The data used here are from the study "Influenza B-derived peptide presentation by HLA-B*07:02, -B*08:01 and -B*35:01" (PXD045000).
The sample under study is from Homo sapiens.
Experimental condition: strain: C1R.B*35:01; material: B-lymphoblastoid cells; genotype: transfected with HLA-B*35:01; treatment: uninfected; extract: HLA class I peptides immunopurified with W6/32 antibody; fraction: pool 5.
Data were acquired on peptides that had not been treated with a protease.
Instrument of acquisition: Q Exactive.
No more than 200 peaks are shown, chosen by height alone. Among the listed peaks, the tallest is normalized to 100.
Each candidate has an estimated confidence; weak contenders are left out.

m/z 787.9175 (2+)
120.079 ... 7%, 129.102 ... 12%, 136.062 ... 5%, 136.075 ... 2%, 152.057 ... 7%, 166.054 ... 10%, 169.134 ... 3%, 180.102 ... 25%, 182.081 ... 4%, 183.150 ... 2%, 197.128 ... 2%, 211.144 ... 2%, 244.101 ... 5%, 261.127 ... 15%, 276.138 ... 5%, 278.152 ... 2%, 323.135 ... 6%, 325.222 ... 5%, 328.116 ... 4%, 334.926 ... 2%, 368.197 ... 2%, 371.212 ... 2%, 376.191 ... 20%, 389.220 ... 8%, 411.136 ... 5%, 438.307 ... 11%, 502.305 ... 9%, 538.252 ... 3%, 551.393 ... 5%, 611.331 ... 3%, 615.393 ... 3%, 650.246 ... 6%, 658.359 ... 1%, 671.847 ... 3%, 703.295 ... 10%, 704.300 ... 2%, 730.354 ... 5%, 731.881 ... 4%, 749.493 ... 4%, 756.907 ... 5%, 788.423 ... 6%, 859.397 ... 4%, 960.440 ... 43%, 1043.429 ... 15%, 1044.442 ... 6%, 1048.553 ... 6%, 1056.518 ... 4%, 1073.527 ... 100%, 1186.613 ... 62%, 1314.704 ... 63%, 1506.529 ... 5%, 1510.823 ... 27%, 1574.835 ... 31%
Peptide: LM[Oxidation]KILTERGYSFT
ID confidence: secure
Modified residues: oxidation on M2 | Formula: C71H115N17O21S | Calculated monoisotopic mass: 1573.8174 Da | Bonds covered: 7 of 12 | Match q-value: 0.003 | Residues whose order the peaks leave open: L1-M2, R8-Y10, S11-T13
Peak annotations:
y9	1073.527
y11	1314.704
y10	1186.613
y8	960.440
p	1574.835
b2	261.127
b4-CH4SO	438.307
b4	502.305
b3	389.220
imm(F)	120.079
b3-CH4SO	325.222
y6	730.354
b5-CH4SO	551.393
internal-M[Oxidation]K	276.138
y7	859.397
b10^2+	611.331
b5	615.393
b3-H2O	371.212
b2-CH4SO	197.128
imm(Y)	136.075